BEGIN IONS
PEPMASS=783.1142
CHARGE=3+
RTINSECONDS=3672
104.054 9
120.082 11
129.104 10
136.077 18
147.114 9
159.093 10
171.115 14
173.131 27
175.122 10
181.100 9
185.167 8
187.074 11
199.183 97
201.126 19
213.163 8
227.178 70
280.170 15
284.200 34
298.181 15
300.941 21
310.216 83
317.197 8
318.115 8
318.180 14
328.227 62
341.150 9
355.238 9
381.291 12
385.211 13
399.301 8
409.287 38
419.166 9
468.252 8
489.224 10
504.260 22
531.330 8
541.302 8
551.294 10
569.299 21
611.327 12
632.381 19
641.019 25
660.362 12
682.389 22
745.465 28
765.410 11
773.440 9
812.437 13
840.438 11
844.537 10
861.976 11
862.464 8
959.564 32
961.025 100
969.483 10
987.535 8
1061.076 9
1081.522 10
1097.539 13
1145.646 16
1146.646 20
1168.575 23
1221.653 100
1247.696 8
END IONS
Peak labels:
129.104 y1-H2O
147.114 y1
159.093 Imm-W
173.131 internal TV-CO
185.167 internal VL-CO
199.183 a2
201.126 internal TV
213.163 internal VL
227.178 b2
280.170 internal TVP-H2O
298.181 internal TVP
310.216 b3-H2O
318.180 y4
328.227 b3
385.211 internal PTVS
409.287 b4-H2O
504.260 y5
611.327 y12++
773.440 y8
812.437 y16++
861.976 y17++
961.025 y19++
987.535 y10
1061.076 y21++
1221.653 y12
Candidate: LITVPTVSTTIPHDVLGVWGGGK
Estimated probability: 99%
Competing matches: none found
Theoretical neutral mass: 2346.2947 Da | Bonds covered: 11 of 22 | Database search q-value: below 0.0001 | Source protein: Small ribosomal subunit protein uS5 (rpsE, A0AB35FZU4) | Precursor neutral mass: 2346.321 Da | Residues the ladder does not order: P5-T6, S8-I11, P12-H13, D14-V15, L16-V18
Further peaks fit a co-eluting peptide: LGLLAQEFFEQAAK, 2+, precursor 782.93. Ions: b2 171.115, b3 284.200, y7 840.438, y8 969.483, y9 1097.539, y10 1168.575

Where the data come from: Recorded for this sample: material: bacterial cells; medium: meat simulation medium; time: exponential growth phase. Protease: trypsin. For these measurements the instrument was Q Exactive HF-X and fragmentation was done by HCD.